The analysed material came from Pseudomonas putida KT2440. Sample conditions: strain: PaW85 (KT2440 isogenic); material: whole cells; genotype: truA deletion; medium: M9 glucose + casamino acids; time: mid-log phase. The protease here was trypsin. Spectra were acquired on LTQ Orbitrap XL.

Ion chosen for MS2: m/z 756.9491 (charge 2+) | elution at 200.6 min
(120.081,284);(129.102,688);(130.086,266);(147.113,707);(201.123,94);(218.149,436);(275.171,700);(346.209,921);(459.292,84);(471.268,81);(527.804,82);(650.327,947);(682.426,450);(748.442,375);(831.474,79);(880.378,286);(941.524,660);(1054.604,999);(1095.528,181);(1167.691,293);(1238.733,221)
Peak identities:
  147.113 y1 +K
  218.149 y2 +A
  275.171 y3 +G
  346.209 y4 +A
  459.292 y5 +I
  831.474 y9
  682.426 b6
  941.524 b9 +MGA
  471.268 b9(2+)
  1054.604 b10 +L
  527.804 b10(2+)
  1167.691 b11 +I
  1238.733 b12 +A
  129.102 y1-H2O
  130.086 y1-NH3
  201.123 y2-NH3
  748.442 p-NH3(2+)
Putative peptide: RLLALDMGALIAGAK, 0.99
Theoretical neutral mass: 1511.8858 Da
Precursor mass error: -1.4 ppm
Backbone bonds with an ion: 7 of 14
Source protein: Chaperone protein ClpB (clpB, Q88Q71)
Position in protein: 236-250
Organism: Pseudomonas putida
Measured neutral mass: 1511.884 Da
Order not shown by the fragments: R1-D6, M7-A9